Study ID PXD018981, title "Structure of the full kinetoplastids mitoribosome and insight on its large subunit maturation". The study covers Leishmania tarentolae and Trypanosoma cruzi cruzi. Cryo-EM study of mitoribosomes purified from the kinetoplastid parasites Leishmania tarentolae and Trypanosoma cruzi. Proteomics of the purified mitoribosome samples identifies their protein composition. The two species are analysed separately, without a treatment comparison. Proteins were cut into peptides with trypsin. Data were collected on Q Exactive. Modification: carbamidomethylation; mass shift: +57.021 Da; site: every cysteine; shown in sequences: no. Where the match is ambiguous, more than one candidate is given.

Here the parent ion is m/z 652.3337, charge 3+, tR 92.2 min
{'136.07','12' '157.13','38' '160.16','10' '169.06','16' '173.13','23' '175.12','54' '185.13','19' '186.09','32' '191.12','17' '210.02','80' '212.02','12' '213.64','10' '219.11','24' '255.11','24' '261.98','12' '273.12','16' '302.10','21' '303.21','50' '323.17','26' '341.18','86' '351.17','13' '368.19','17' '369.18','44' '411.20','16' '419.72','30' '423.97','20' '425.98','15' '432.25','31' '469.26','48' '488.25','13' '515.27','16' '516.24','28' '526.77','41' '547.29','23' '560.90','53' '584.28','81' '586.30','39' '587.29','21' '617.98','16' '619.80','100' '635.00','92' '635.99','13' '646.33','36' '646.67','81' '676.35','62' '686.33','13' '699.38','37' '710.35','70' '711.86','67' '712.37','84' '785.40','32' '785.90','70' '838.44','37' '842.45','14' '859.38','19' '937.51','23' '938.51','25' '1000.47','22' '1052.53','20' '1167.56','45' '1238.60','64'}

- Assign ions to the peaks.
  136.07 [immonium Y]; 157.13 [int AI-CO]; 169.06 [b2-NH3]; 175.12 [y1]; 185.13 [int AI]; 186.09 [b2]; 191.12 [int FA-CO]; 219.11 [int FA]; 255.11 [b3-H2O]; 273.12 [b3]; 302.10 [int AN[Deamidated]D]; 303.21 [y2]; 368.19 [b4-H2O]; 369.18 [b4-NH3]; 419.72 [y6^2+]; 432.25 [y3]; 469.26 [y7^2+]; 516.24 [b5-NH3]; 526.77 [y8^2+]; 547.29 [y4]; 584.28 [y9^2+]; 586.30 [b6-H2O]; 587.29 [b6-NH3]; 619.80 [y10^2+]; 646.33 [prec-H2O^3+]; 646.67 [prec-H2O^3+ isotope]; 676.35 [y11^2+]; 699.38 [b7-H2O]; 710.35 [y5]; 711.86 [y12^2+]; 712.37 [y12^2+ isotope]; 785.40 [y13^2+]; 838.44 [y6]; 937.51 [y7]; 938.51 [y7 isotope]; 1000.47 [b10-H2O]; 1052.53 [y8]; 1167.56 [y9]; 1238.60 [y10]

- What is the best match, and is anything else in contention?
  * QGSLFAIAN[Deamidated]DVKYDEKR, 0.99

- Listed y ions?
  y1, y2, y3, y4, y5, y6, y7, y8, y9, y10, y11, y12 and y13.